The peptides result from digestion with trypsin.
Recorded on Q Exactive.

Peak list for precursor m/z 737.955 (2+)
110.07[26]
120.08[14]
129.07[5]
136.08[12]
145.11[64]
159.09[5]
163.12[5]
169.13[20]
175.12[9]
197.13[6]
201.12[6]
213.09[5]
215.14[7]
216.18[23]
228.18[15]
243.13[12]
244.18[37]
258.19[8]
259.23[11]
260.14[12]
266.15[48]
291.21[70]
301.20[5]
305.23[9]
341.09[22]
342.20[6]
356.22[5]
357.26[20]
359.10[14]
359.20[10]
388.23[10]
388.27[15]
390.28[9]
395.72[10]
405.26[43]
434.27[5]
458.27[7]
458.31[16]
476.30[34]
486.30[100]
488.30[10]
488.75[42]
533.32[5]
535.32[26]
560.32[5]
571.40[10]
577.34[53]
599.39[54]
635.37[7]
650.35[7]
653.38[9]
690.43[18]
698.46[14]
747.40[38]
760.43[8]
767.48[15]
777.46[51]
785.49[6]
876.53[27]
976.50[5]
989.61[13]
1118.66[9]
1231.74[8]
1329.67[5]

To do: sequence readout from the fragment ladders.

The precursor ion (m/z 737.955, charge 2+) has a neutral mass of 1473.895 Da.

y-ion series, C-terminus onward, starting at 19.018 (water plus a proton):
y1 291.21: +272.19 = K(+144.10)
y2 405.26: +114.05 = N
y3 476.30: +71.04 = A
y4 577.34: +101.04 = T
y5 690.43: +113.09 = L/I
y6 777.46: +87.03 = S
y7 876.53: +99.07 = V
y8 989.61: +113.08 = L/I
y9 1118.66: +129.05 = E
y10 1231.74: +113.08 = L/I
The whole peptide (MH+) lies 243.16 above the last y ion, matching V with the terminal +144.10

b ladder as read from the N-terminus, with a proton (1.007) as the base:
b1 244.18: +243.17 = V with the terminal +144.10
b2 357.26: +113.08 = L/I
b3 486.30: +129.04 = E
b4 599.39: +113.09 = L/I
b5 698.46: +99.07 = V
b6 785.49: +87.03 = S

The match is [+144.1021]-VLELVSITANK[+144.1021] (calculated mass 1473.901 Da). The steps do not tell L from I, so the letters chosen there are not shown by the ladders.

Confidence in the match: firm, 99%
Identified fragments: 145.11 intact tag | 197.13 internal-IT-H2O | 201.12 internal-SI | 215.14 internal-IT | 216.18 a1 | 243.13 internal-LE | 244.18 b1 | 291.21 y1 | 342.20 internal-ELV | 356.22 internal-LEL | 357.26 b2 | 388.23 y2-NH3 | 405.26 y2 | 458.31 a3 | 476.30 y3 | 486.30 b3 | 560.32 y4-NH3 | 571.40 a4 | 577.34 y4 | 599.39 b4 | 690.43 y5 | 698.46 b5 | 760.43 y6-NH3 | 767.48 b6-H2O | 777.46 y6 | 785.49 b6 | 876.53 y7 | 989.61 y8 | 1118.66 y9 | 1231.74 y10